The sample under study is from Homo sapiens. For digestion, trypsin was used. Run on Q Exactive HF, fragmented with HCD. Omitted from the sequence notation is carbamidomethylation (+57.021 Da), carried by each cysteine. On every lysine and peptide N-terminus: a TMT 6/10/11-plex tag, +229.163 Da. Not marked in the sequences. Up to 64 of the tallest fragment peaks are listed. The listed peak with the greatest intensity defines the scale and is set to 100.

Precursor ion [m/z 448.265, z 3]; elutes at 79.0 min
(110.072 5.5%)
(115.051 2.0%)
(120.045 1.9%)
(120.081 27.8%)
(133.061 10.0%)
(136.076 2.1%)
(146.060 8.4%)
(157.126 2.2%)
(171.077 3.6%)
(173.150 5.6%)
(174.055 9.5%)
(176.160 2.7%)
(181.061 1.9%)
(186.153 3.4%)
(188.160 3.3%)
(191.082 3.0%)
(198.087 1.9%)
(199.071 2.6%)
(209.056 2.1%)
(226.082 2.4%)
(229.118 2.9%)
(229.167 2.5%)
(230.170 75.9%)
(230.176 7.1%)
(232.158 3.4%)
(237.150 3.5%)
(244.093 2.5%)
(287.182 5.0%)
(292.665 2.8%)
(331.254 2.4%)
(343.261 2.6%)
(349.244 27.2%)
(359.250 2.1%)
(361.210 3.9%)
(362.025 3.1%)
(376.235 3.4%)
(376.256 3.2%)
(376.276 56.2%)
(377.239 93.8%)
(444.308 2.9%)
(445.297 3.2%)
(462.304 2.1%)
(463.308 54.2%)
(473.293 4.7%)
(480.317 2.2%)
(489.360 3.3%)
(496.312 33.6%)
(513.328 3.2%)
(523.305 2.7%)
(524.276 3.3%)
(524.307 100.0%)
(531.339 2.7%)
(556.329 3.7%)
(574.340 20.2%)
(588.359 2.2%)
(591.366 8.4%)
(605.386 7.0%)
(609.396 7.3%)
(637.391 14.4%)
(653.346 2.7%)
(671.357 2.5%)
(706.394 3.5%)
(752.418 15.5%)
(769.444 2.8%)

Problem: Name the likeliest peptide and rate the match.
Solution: FFIDQSK (almost certain, 99%)

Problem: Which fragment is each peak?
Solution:
mz,ion
120.081,immonium F
229.118,internal ID
230.170,intact tag
232.158,y2++
244.093,internal DQ
287.182,y3-H2O++
349.244,a1
359.250,y1-NH3
376.276,y1
377.239,b1
445.297,y2-H2O
463.308,y2
496.312,a2
524.307,b2
574.340,y3-NH3
591.366,y3
609.396,a3
637.391,b3
706.394,y4
752.418,b4

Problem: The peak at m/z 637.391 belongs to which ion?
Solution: At m/z 637.391 the ion is b3, which denotes the first 3 residues (FFI), charge 1+.

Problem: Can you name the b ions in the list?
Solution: b1, b2, b3 and b4.

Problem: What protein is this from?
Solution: Heat shock protein 75 kDa, mitochondrial (TRAP1, Q12931), residues 425 to 431.